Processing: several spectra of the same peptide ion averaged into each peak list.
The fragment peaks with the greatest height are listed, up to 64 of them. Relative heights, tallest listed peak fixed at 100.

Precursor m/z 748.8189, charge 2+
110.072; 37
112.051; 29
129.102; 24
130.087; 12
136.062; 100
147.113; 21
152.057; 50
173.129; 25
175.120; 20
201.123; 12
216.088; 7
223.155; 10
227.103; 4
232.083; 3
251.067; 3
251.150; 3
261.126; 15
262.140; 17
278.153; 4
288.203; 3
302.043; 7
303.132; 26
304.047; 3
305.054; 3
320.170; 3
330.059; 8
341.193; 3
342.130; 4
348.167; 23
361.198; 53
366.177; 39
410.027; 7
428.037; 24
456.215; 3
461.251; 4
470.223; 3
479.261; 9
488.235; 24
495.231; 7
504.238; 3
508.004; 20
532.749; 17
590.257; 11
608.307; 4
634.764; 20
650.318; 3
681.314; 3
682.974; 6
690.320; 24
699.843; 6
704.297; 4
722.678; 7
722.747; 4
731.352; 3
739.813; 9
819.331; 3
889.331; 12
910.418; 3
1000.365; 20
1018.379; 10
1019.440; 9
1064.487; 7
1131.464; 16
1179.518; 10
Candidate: EVHIEGY[Phospho]TPEDK
Confidence: probable
PTMs: phosphorylation on Y7
Share of listed intensity explained: 36%
Bonds covered: 7 of 11
Order not fixed by the main ion series: E1-V2, G6-T8, P9-E10
Peak identities: [(366.18, "b3"), (110.07, "H immonium"), (129.10, "y1-H2O"), (488.24, "y4"), (348.17, "b3-H2O"), (147.11, "y1"), (1000.37, "y8-H2O"), (634.76, "y10²⁺"), (262.14, "y2"), (1131.46, "y9"), (130.09, "y1-NH3"), (201.12, "a2"), (889.33, "y7"), (1018.38, "y8"), (739.81, "precursor-H2O²⁺"), (479.26, "b4"), (608.31, "b5"), (461.25, "b4-H2O"), (342.13, "internal-PED"), (470.22, "y4-H2O")]

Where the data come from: The sample material stems from Escherichia coli. Frag. method: HCD.